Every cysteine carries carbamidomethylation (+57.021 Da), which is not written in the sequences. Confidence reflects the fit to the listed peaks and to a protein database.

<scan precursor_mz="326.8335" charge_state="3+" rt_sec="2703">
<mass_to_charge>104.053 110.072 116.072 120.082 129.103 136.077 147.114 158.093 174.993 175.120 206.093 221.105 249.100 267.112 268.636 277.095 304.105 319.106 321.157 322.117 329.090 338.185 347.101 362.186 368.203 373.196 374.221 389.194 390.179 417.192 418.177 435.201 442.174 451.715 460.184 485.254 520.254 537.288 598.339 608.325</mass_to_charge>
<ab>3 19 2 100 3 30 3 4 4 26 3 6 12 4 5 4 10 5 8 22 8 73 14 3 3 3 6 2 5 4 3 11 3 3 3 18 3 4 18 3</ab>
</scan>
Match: NEHLFYR (very high)
Mods: none
Calculated monoisotopic mass: 977.4719 Da
Error: +6.9 ppm
Source protein: Malic enzyme (100101182, A0A8R2GBT1)
Residues: 156-162
Taxon: Bombyx mori
Order taken from the database: N1-E2
Peak identities:
- imm(F), 120.082
- y2, 338.185
- imm(Y), 136.077
- y1, 175.120
- imm(H), 110.072
- y3, 485.254
- y4, 598.339
- int(EH-18), 249.100
- b5^2, 321.157
- y1-17, 158.093
- int(EH), 267.112
- y5^2, 368.203

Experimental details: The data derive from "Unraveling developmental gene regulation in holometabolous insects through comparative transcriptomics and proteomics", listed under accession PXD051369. The sample was prepared from Bombyx mori. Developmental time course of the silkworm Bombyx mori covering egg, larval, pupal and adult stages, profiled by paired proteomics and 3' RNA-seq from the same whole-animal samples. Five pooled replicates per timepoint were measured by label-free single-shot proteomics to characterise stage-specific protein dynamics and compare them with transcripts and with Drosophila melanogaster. Sample conditions: material: whole animal; time: egg, freshly laid (white); stage: egg. Protein digestion was performed with trypsin. Instrument used: Orbitrap Exploris 480. Fragmentation used: HCD.